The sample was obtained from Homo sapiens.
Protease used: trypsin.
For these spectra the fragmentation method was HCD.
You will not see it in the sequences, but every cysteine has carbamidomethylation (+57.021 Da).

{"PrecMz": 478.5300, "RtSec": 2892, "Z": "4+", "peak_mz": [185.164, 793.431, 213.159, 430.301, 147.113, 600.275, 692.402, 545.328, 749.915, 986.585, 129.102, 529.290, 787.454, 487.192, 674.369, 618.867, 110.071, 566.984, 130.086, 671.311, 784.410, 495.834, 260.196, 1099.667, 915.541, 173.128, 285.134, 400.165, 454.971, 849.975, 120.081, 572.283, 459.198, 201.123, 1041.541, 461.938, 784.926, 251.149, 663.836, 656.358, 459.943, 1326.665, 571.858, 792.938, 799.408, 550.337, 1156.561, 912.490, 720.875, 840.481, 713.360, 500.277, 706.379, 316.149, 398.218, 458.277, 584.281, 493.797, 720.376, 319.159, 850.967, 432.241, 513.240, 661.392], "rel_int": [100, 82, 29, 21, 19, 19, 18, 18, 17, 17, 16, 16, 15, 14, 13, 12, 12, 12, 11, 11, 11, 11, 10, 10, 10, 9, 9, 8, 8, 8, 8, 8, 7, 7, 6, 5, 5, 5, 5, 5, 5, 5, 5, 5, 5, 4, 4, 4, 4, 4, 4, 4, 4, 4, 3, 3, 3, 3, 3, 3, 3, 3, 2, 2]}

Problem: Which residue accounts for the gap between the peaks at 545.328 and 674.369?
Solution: Delta = 129.041; match: glutamate (E) (residue mass 129.043).

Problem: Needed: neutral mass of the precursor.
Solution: Multiplying (m/z − 1.00728) by 4 gives a neutral mass of 1910.091 Da.

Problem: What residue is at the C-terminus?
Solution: K, lysine.

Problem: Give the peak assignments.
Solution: 147.11 [y(1) +K], 260.20 [y(2) +I], 430.30 [y(4) +GL], 545.33 [y(5) +N[Deamidated]], 674.37 [y(6) +E], 787.45 [y(7) +L], 915.54 [y(8) +K], 458.28 [y(8)++], 986.59 [y(9) +A], 493.80 [y(9)++], 1099.67 [y(10) +L], 550.34 [y(10)++], 618.87 [y(11)++ +H], 692.40 [y(12)++ +F], 461.94 [y(12)+++], 749.92 [y(13)++ +D], 500.28 [y(13)+++], 793.43 [y(14)++ +S], 529.29 [y(14)+++], 849.98 [y(15)++ +I], 566.98 [y(15)+++], 213.16 [b(2) +IV], 129.10 [y(1)-H2O], 130.09 [y(1)-NH3], 656.36 [y(6)-H2O], 185.16 [a(2)], 173.13 [int. IS-CO], 201.12 [int. IS], 251.15 [int. HL], 285.13 [int. FH], 316.15 [int. ISD], 398.22 [int. FHL], 487.19 [int. SDFH], 513.24 [int. DFHL], 110.07 [imm. H], 120.08 [imm. F]

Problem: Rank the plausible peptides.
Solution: IVISDFHLAKLEN[Deamidated]GLIK (0.99)